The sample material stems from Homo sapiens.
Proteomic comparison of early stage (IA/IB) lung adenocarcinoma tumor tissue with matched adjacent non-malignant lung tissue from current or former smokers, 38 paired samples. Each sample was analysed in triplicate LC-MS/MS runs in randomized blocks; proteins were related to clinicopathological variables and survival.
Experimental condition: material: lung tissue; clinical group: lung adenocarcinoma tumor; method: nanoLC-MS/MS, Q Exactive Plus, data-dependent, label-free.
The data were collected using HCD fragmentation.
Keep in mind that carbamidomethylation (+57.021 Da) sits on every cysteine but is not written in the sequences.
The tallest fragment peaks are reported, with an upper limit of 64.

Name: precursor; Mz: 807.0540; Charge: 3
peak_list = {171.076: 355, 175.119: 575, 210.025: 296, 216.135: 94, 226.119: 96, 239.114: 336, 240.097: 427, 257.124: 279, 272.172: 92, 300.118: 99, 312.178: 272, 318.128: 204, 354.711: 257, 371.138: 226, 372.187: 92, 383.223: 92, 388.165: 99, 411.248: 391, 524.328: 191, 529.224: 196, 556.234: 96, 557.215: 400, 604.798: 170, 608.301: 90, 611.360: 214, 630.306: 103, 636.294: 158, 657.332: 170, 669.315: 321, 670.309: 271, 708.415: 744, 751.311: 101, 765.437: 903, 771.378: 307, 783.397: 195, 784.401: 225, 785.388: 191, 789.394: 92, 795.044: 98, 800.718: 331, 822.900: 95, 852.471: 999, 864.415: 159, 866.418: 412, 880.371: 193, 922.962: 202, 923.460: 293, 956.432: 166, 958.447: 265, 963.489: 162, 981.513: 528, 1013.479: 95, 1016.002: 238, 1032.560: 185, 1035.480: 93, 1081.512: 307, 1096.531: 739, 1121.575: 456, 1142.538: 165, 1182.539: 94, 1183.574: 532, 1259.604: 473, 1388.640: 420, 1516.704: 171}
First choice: QQMWISKQEYDESGPSIVHR picked at isotope +1
Reliability: 90%
Lower-ranked matches: none found
Modifications: none; Monoisotopic mass: 2417.1434 Da; Explained intensity: 70%; Neutral mass: 2418.140 Da (M+1 peak)
Ions assigned:
m/z 852.471: y8
m/z 765.437: y7
m/z 708.415: y6
m/z 1096.531: y10
m/z 175.119: y1
m/z 981.513: y9
m/z 1259.604: y11
m/z 240.097: b2-NH3
m/z 1388.640: y12
m/z 866.418: y15++
m/z 557.215: b4-NH3
m/z 411.248: y3
m/z 239.114: b2-H2O
m/z 800.718: prec-H2O+++
m/z 669.315: b5-H2O
m/z 1081.512: y18++
m/z 923.460: y16++ isotope
m/z 257.124: b2
m/z 312.178: y2
m/z 670.309: b5-NH3
m/z 354.711: y6++
m/z 1016.002: y17++
m/z 371.138: b3-NH3
m/z 611.360: y5
m/z 318.128: int MW
m/z 922.962: y16++
m/z 524.328: y4
m/z 1516.704: y13
m/z 1142.538: b9-NH3
m/z 963.489: y9-H2O
m/z 630.306: y11++
m/z 388.165: b3
m/z 556.234: b4-H2O
m/z 822.900: y14++
m/z 1013.479: b8-NH3
m/z 216.135: int SK
m/z 383.223: y7++